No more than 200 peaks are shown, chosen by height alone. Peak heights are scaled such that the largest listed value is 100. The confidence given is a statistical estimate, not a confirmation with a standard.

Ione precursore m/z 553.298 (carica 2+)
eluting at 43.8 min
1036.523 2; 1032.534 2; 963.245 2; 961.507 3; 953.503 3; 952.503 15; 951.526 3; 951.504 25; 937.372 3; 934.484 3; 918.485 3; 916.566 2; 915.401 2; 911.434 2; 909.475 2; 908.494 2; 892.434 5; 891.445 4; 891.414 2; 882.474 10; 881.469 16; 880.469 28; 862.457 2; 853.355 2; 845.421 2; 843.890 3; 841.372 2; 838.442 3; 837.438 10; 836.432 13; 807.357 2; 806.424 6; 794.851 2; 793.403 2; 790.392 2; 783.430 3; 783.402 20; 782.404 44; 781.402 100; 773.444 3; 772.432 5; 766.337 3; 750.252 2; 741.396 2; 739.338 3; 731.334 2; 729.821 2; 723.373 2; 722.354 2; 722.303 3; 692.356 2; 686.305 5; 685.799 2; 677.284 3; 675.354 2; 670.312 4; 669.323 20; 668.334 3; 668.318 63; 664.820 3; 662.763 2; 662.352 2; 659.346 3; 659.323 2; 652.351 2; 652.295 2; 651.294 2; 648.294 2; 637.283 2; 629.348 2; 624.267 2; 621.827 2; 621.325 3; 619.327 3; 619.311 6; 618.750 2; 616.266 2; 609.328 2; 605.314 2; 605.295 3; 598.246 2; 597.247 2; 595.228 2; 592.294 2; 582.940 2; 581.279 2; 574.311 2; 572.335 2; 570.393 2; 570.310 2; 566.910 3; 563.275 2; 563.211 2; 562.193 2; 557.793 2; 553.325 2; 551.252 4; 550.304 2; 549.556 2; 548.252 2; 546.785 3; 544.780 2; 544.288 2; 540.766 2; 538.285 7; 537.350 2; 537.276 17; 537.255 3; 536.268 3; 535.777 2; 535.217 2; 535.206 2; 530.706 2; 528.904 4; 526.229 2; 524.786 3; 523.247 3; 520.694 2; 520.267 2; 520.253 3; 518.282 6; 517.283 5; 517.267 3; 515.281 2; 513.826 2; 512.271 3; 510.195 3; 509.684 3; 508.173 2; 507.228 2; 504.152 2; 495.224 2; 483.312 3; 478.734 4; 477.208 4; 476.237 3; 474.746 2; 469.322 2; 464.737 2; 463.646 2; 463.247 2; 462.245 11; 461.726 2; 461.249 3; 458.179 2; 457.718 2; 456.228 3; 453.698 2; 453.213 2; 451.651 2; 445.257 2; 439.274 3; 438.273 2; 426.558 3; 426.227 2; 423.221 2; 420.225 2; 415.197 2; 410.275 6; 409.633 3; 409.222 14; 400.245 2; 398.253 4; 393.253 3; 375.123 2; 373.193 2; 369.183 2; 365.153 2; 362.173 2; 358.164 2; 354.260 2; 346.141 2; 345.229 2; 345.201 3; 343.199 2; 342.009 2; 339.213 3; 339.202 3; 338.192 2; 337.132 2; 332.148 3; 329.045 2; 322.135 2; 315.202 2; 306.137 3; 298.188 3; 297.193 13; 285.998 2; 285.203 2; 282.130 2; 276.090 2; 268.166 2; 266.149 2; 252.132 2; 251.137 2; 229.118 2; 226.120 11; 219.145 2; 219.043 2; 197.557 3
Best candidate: GPAVLMQAYR, 99%
Molecular formula: C49H80N14O13S
Explained intensity: 47%
Backbone bonds with an ion: 7 of 9
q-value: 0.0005
Ions assigned: 409.22 [y3], 537.28 [y4], 668.32 [y5], 781.40 [y6], 880.47 [y7], 951.50 [y8], 524.79 [y9++], 226.12 [b3], 438.27 [b5], 520.25 [y4-NH3], 651.29 [y5-NH3], 934.48 [y8-NH3], 410.28 [a5], 544.29 [precursor-H2O++], 544.78 [precursor-NH3++], 268.17 [PAV internal], 373.19 [LMQ internal], 652.30 [y5-NH3 isotope], 669.32 [y5 isotope], 782.40 [y6 isotope], 783.40 [y6 2nd isotope], 881.47 [y7 isotope], 882.47 [y7 2nd isotope], 952.50 [y8 isotope], 953.50 [y8 2nd isotope]

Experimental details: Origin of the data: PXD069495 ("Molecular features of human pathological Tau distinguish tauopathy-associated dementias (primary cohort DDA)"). Sample source (organism): Homo sapiens. Sample details: material: cerebral cortex; clinical group: chronic traumatic encephalopathy; extract: sarkosyl-insoluble fraction. The peptides come from proteins digested with trypsin. Which instrument? timsTOF Pro.